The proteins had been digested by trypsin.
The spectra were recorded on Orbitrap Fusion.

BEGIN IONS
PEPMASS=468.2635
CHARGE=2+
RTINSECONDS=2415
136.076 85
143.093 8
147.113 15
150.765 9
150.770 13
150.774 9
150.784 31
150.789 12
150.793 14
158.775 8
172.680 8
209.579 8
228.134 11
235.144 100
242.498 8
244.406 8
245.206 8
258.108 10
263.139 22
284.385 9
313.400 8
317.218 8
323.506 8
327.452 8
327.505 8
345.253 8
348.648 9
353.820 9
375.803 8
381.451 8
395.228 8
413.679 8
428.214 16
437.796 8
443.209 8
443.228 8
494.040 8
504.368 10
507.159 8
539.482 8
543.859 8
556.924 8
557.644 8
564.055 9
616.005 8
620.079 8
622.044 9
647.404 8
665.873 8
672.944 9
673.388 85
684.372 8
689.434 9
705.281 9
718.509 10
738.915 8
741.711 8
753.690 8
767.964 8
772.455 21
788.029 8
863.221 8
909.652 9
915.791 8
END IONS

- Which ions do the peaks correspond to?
  * 235.144 = a(2)+
* 136.076 = immonium Y
* 673.388 = y(6)+
* 263.139 = b(2)+
* 772.455 = y(7)+
* 428.214 = VQEA internal
* 147.113 = y(1)+
* 317.218 = y(3)+

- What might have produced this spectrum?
  YVVQEAVK [highly likely]

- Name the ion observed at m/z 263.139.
  m/z: 263.139 | Ion: b(2)+ | Description: the first 2 residues (YV), charge 1+

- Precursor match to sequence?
  The m/z calculates to 468.2635, so the error is +0.1 ppm.